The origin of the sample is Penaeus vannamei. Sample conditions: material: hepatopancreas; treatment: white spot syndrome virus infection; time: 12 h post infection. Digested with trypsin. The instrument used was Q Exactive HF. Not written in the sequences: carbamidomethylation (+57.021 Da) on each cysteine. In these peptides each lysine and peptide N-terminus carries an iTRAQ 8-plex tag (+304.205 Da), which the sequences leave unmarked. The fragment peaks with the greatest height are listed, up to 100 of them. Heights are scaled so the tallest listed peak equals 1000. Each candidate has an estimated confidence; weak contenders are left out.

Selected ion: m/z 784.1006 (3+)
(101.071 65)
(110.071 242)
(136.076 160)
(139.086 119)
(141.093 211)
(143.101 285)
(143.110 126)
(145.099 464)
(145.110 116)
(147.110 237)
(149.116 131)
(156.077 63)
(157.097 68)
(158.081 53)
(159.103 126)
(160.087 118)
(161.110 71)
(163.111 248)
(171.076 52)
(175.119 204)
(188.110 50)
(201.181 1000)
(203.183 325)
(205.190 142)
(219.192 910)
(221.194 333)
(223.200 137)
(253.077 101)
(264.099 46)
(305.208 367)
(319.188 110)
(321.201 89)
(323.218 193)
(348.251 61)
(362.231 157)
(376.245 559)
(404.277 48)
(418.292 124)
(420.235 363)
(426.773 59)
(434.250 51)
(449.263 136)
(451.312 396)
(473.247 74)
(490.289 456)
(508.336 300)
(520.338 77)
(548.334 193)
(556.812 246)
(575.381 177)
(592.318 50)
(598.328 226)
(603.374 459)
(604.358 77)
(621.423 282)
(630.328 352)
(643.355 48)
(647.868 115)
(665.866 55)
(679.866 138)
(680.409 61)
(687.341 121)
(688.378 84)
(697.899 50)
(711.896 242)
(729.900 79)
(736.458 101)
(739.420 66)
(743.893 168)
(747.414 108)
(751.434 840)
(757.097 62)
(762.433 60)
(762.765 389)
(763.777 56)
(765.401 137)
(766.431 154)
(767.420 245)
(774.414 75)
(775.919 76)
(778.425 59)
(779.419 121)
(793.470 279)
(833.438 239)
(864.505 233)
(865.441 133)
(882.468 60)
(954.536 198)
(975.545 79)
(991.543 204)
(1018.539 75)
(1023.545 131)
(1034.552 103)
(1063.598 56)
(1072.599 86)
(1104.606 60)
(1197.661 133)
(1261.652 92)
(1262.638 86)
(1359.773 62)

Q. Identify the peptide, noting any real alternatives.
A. {"DKEMM[+15.9949]VQAGDLGK": "95%"}

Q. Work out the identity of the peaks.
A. 451.31: y1, 762.77: prec-CH4SO+++, 420.24: b1, 630.33: b5++, 508.34: y2, 621.42: y3, 793.47: y5, 556.81: b4++, 864.51: y6, 743.89: b7++, 679.87: b6++, 865.44: b10++, 779.42: b8++, 736.46: y4, 975.55: y7-NH3, 101.07: Q immonium, 426.77: b2++, 778.43: prec-NH3+++